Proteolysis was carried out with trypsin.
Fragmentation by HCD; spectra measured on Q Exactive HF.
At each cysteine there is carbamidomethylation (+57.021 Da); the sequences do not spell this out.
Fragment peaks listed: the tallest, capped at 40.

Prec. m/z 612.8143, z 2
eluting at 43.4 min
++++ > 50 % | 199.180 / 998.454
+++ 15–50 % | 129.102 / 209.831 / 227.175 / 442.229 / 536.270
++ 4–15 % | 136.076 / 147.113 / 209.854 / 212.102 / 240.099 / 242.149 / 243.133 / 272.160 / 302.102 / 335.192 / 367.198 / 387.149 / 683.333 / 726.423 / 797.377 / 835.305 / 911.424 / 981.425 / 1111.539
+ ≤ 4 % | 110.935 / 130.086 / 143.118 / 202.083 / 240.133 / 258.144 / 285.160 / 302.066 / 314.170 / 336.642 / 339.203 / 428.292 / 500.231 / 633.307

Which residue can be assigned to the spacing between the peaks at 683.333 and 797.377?
The observed gap, 114.044, agrees with the residue mass of asparagine (N), 114.043.

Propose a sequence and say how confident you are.
LISNNFSNSTK
Probability: 0.99
Other contenders: none

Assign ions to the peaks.
mz,ion
199.180,a2
998.454,y9
227.175,b2
536.270,y5
129.102,y1-H2O
981.425,y9-NH3
683.333,y6
147.113,y1
797.377,y7
911.424,y8
1111.539,y10
335.192,y3
130.086,y1-NH3
202.083,SN internal

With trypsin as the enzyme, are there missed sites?
Zero.

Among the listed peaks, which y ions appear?
y1, y3, y5, y6, y7, y8, y9 and y10.